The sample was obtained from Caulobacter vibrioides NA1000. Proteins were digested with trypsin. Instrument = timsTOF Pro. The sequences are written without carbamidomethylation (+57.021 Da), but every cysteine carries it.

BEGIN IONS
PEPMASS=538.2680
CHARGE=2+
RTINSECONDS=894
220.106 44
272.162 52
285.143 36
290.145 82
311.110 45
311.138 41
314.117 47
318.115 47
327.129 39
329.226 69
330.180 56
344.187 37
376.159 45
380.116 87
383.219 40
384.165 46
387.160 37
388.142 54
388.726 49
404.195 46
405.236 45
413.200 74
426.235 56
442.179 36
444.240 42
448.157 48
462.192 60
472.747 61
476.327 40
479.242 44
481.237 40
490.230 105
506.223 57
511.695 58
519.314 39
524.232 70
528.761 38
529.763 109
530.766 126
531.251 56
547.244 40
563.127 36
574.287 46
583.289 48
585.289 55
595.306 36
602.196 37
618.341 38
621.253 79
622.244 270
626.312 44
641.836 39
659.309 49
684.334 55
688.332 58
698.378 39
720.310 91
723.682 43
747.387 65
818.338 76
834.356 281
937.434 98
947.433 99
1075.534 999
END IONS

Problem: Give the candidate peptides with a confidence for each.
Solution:
1. KINVDTDN(+0.98)R [0.90]

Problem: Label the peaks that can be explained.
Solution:
mz,ion
290.145,y2
506.223,y4
621.253,y5
720.310,y6
834.356,y7
947.433,y8
387.160,y3-H2O
388.142,y3-NH3
529.763,parent-NH3^2
1075.534,parent